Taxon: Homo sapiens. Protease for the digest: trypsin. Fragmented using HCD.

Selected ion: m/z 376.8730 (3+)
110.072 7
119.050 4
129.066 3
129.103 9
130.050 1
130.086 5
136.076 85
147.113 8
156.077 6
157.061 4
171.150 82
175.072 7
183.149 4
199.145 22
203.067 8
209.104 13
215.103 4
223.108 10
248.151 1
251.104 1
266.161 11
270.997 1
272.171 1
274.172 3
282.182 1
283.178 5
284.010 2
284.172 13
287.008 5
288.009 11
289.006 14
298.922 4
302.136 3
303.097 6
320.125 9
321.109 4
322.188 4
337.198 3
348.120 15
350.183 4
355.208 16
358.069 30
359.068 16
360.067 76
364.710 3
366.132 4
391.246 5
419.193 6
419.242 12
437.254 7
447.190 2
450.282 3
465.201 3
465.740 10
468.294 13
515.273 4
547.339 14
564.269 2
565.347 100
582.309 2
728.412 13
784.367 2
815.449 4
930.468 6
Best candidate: VVN(deam)SYPLAHK - confident
PTMs: deamidation on N3
Backbone bonds with an ion: 9 of 9
Source protein: Probable ATP-dependent RNA helicase DDX20 (DDX20, Q9UHI6)
Residues: 282-291
Protein's organism: Homo sapiens
Fragment annotation:
y5 565.347
imm. Y 136.076
a2 171.150
b2 199.145
y3 355.208
internal-N(deam)SY-18 348.120
y6 728.412
y2 284.172
y4 468.294
internal-AH 209.104
internal-PLAH 419.242
y2-18 266.161
y8^2+ 465.740
internal-SY-28 223.108
y1-18 129.103
y1 147.113
internal-N(deam)S 203.067
internal-N(deam)S-28 175.072
imm. H 110.072
y8 930.468
y5^2+ 283.178
y1-17 130.086
internal-VN(deam) 215.103
internal-LAH 322.188
y9^2+ 515.273
internal-N(deam)SY 366.132
y7 815.449
y6^2+ 364.710
y3-18 337.198
internal-VN(deam)SY 465.201
y4-18 450.282
internal-VN(deam)S 302.136
b5 564.269
internal-PLA 282.182
internal-SY 251.104